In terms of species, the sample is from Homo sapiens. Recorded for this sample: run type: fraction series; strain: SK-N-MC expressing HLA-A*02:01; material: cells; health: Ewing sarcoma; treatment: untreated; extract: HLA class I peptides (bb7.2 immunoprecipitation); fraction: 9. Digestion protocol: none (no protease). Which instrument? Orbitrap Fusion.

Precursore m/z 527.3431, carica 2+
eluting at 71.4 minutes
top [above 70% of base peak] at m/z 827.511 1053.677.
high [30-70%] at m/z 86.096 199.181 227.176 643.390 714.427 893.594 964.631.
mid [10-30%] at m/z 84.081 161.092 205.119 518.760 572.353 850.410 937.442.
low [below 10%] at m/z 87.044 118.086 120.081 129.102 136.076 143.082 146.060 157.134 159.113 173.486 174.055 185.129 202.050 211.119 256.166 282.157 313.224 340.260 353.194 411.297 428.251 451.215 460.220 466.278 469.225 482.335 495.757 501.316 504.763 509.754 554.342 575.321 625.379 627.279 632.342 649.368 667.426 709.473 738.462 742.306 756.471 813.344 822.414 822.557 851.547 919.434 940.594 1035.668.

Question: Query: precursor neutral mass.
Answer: It comes to 1052.672 Da, via (m/z − 1.00728) × 2.

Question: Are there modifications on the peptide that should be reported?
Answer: None to report.

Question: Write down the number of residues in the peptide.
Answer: Number of residues: 11.

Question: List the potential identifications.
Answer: LLLAAARLAAA
Assignment confidence: 0.99

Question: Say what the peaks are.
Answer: 161.092 [y2], 501.316 [y5], 572.353 [y6], 643.390 [y7], 714.427 [y8], 827.511 [y9], 940.594 [y10], 227.176 [b2], 340.260 [b3], 411.297 [b4], 482.335 [b5], 709.473 [b7], 822.557 [b8], 893.594 [b9], 964.631 [b10], 143.082 [y2-H2O], 199.181 [a2], 1053.677 [prec], 157.134 [int LA-CO], 185.129 [int LA], 256.166 [int LAA], 86.096 [imm. L/I]

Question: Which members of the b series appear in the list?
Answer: b2, b3, b4, b5, b7, b8, b9 and b10.

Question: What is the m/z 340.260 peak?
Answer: At m/z 340.260 the ion is b3, which denotes the first 3 residues (LLL), charge 1+.

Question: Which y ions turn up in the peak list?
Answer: y2, y5, y6, y7, y8, y9 and y10.

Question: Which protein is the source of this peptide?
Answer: Protein disulfide-isomerase A3 (PDIA3, P30101), residues 14 to 24.